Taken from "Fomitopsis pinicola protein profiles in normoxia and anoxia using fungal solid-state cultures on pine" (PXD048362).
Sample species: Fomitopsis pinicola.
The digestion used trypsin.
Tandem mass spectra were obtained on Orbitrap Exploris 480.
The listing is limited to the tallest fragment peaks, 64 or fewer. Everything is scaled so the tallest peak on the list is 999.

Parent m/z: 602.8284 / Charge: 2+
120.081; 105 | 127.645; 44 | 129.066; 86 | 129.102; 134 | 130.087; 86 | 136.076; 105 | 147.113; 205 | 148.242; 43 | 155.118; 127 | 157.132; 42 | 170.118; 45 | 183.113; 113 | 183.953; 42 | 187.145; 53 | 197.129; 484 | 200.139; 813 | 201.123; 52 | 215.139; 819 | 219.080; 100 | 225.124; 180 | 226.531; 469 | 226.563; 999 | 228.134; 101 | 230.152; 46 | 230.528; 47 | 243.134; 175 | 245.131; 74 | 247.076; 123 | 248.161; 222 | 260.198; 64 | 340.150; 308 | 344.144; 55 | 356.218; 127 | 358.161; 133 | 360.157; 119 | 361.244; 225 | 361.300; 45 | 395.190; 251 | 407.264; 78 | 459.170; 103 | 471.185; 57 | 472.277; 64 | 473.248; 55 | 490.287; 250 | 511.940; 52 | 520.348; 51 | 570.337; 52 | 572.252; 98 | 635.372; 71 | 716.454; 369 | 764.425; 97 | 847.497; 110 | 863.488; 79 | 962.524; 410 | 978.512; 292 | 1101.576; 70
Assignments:
y1+ +K 147.113
y2+ +T 248.161
y3+ +L 361.244
y4+ +E 490.287
y6+ +LL 716.454
y7+ +M 847.497
y8+ +D 962.524
b2+ +EI 243.134
b3+ +D 358.161
y1-H2O+ 129.102
y1-NH3+ 130.087
y2-H2O+ 230.152
y4-H2O+ 472.277
y8-NH3++ 473.248
b2-H2O+ 225.124
b3-H2O+ 340.150
a2+ 215.139
internal LLE 356.218
internal IDM 360.157
Sequence: EIDMLLELTK
Confidence: 99%
Close rivals: n/a
PTMs: none | Formula: C53H93N11O18S | Calculated monoisotopic mass: 1203.6421 Da | Mass error: +0.1 ppm | Explained intensity: 42% | Bonds covered: 7 of 9 | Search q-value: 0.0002
Looks chimeric with: NIDVEDLFIK [z=2] - b2+ 228.134, y2+ 260.198, y3+ 407.264, y4+ 520.348, y5+ 635.372, y7+ 863.488, y8+ 978.512